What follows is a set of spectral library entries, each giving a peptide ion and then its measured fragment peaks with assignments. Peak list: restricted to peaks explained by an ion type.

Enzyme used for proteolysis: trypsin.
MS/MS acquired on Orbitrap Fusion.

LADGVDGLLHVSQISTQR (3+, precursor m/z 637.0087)
157.133 35 a2
175.119 4 y1
185.128 23 b2
244.093 2 ADG internal
272.125 3 DGV internal
286.141 3 DGL internal
297.157 3 VSQ-H2O internal
300.155 7 b3
315.167 2 VSQ internal
343.161 3 ADGV internal
357.177 4 b4
385.207 2 VDGL internal
404.227 3 y3
428.251 5 a5
456.246 3 b5
491.258 12 y4
528.284 14 y9²⁺
584.827 9 y10²⁺
604.342 7 y5
669.878 26 y12²⁺
718.881 2 y13-NH3²⁺
719.382 2 y13-NH3²⁺ M+1
727.392 45 y13²⁺
732.399 5 y6
776.926 9 y14²⁺
805.436 36 y15²⁺
819.432 40 y7
853.945 8 y16-H2O²⁺
862.950 100 y16²⁺
889.463 5 y17-H2O²⁺
898.468 46 y17²⁺
918.498 26 y8
1055.557 29 y9
1168.641 13 y10
Probability correct: 99%

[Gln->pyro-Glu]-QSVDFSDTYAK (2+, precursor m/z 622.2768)
120.080 34 immonium F
129.102 39 y1-H2O
130.086 10 y1-NH3
136.075 27 immonium Y
147.112 19 y1
169.096 4 SV-H2O internal
187.107 6 SV internal
200.140 5 y2-H2O
201.123 8 y2-NH3
215.102 10 VD internal
218.149 20 y2
235.107 13 FS internal
270.144 7 a3
280.128 12 b3-H2O
298.139 15 b3
304.112 5 SDT internal
381.211 9 y3
385.169 5 a4
413.166 57 b4
482.263 18 y4
560.237 4 b5
597.287 21 y5
666.312 6 y6-H2O
684.319 100 y6
813.381 4 y7-H2O
831.388 51 y7
928.407 8 y8-H2O
946.413 40 y8
Probability correct: 99%